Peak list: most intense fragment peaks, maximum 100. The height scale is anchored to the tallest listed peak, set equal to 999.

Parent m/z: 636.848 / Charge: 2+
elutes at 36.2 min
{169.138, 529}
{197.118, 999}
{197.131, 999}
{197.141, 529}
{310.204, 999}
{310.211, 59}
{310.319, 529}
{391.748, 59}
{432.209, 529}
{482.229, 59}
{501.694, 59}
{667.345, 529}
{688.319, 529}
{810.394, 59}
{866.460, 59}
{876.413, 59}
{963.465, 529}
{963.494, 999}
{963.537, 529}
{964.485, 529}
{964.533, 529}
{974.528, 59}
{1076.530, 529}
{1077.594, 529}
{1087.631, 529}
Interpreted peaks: 169.14 -> a2 | 197.13 -> b2 | 310.21 -> b3 | 482.23 -> y8²⁺ | 667.35 -> y5 | 688.32 -> internal-PAQYLD | 866.46 -> y7 | 963.47 -> y8 | 1076.53 -> y9
Interpretation: PVIPAQYLDEK
Posterior probability: 65%
Other possibilities: none in contention

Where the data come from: The sample under study is from Lolium multiflorum. Sample conditions: material: root. The proteins underwent trypsin digestion. These spectra were measured on TripleTOF 6600.